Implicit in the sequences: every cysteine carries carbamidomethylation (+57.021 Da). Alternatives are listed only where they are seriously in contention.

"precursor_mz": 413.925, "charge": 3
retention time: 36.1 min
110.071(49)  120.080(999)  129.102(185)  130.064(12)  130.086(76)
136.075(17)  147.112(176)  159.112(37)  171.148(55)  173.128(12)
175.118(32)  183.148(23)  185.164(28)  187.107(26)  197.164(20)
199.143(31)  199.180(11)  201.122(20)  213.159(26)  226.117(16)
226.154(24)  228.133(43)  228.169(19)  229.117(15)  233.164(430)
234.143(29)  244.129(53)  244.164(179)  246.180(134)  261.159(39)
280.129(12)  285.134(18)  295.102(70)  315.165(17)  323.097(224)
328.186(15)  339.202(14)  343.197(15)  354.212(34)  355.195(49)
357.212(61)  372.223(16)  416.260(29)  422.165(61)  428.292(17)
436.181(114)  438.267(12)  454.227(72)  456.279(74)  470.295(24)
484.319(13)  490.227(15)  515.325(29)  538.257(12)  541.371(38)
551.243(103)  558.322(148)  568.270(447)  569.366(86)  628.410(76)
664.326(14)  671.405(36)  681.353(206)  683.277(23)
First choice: KDLVLISVQPK (prob. 0.99)
Mods: none
Calculated mass: 1238.7598 Da
Explained intensity: 25%
Bonds covered: 8 of 10
Peak identities:
110.071(49) [?]  120.080(999) [?]  129.102(185) [y1-H2O]  130.064(12) [?]  130.086(76) [y1-NH3]
136.075(17) [?]  147.112(176) [y1]  159.112(37) [?]  171.148(55) [?]  173.128(12) [?]
175.118(32) [?]  183.148(23) [?]  185.164(28) [?]  187.107(26) [?]  197.164(20) [?]
199.143(31) [?]  199.180(11) [?]  201.122(20) [?]  213.159(26) [?]  226.117(16) [b2-H2O]
226.154(24) [y2-H2O]  228.133(43) [?]  228.169(19) [?]  229.117(15) [?]  233.164(430) [?]
234.143(29) [?]  244.129(53) [b2]  244.164(179) [y2]  246.180(134) [?]  261.159(39) [?]
280.129(12) [?]  285.134(18) [?]  295.102(70) [?]  315.165(17) [?]  323.097(224) [?]
328.186(15) [?]  339.202(14) [b3-H2O]  343.197(15) [?]  354.212(34) [y3-H2O]  355.195(49) [y3-NH3]
357.212(61) [b3]  372.223(16) [y3]  416.260(29) [?]  422.165(61) [?]  428.292(17) [?]
436.181(114) [?]  438.267(12) [b4-H2O]  454.227(72) [?]  456.279(74) [b4]  470.295(24) [?]
484.319(13) [?]  490.227(15) [?]  515.325(29) [?]  538.257(12) [?]  541.371(38) [a5]
551.243(103) [?]  558.322(148) [y5]  568.270(447) [?]  569.366(86) [b5]  628.410(76) [?]
664.326(14) [?]  671.405(36) [y6]  681.353(206) [?]  683.277(23) [?]

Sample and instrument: Digest: trypsin. Tandem mass spectra were obtained on Orbitrap Exploris 480 by means of HCD fragmentation.